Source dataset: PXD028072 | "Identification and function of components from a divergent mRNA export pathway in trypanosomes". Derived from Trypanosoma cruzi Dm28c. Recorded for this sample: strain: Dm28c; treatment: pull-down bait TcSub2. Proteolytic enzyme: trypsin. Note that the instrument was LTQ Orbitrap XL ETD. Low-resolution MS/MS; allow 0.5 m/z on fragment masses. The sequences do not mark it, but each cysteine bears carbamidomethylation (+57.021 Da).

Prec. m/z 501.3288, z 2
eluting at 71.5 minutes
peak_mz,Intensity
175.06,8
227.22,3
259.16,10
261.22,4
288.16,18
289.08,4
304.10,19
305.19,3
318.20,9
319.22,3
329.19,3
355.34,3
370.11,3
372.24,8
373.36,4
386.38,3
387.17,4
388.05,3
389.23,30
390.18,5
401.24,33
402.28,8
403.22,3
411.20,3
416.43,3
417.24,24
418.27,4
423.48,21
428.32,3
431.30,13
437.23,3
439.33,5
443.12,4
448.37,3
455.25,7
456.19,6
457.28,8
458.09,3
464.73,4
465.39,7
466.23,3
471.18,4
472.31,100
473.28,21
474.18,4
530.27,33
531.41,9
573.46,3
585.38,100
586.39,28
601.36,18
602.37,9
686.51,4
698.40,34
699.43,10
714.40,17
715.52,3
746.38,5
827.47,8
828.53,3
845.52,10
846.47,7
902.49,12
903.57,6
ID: VGFLLALLR, probability 0.99
Matched intensity: 77%; Bonds covered: 8 of 8; Protein match: Transmembrane protein, conserved (TCDM_00956, V5BVE6); Taxon: Trypanosoma cruzi
Ions assigned: 585.38 [y5]; 472.31 [y4]; 698.40 [y6]; 401.24 [y3]; 530.27 [b5]; 389.23 [a4]; 586.39 [y5 M+1]; 417.24 [b4]; 423.48 [y7^2]; 473.28 [y4 M+1]; 304.10 [b3]; 288.16 [y2]; 601.36 [b6]; 714.40 [b7]; 902.49 [y8]; 699.43 [y6 M+1]; 845.52 [y7]; 531.41 [b5 M+1]; 602.37 [b6 M+1]; 175.06 [y1]; 402.28 [y3 M+1]; 827.47 [b8]; 455.25 [y4-NH3]; 903.57 [y8 M+1]; 418.27 [b4 M+1]; 715.52 [b7 M+1]